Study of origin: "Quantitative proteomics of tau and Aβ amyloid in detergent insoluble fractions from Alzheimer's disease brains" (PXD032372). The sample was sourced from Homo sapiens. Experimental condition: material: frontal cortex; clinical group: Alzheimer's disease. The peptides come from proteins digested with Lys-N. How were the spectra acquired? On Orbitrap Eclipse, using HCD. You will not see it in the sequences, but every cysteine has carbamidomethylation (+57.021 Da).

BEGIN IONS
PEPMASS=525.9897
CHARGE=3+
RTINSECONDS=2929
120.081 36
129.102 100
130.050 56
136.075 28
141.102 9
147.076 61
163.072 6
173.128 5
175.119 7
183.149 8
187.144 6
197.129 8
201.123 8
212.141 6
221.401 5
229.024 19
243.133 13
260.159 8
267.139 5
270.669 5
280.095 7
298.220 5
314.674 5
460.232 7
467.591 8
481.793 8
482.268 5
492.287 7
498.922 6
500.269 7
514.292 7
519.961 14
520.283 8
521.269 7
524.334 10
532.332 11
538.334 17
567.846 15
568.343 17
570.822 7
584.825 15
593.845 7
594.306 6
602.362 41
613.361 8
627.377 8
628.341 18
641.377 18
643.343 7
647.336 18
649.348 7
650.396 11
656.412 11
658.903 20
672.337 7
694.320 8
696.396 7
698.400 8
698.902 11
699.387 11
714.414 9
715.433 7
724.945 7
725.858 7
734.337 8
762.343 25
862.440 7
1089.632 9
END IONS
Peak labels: 147.076 = y1, 130.050 = y1-NH3, 602.362 = b10^2, 658.903 = b11^2, 538.334 = b9^2, 243.133 = y2-NH3, 650.396 = b11-NH3^2, 1089.632 = y9-NH3, 481.793 = b8^2, 260.159 = y2, 492.287 = int HIQL, 593.845 = b10-NH3^2, 715.433 = y12-H2O^2
Call: KVIEKVQHIQLLQ
Certainty: 90%
Monoisotopic mass: 1574.9508 Da
Error: -2.2 ppm
Intensity explained: 29%
Bonds covered: 5 of 12
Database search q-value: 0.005
Source protein: Fibrinogen alpha chain (FGA, P02671)
Position in protein: 144-156
Observed mass: 1574.947 Da
Order taken from the database: K1-H8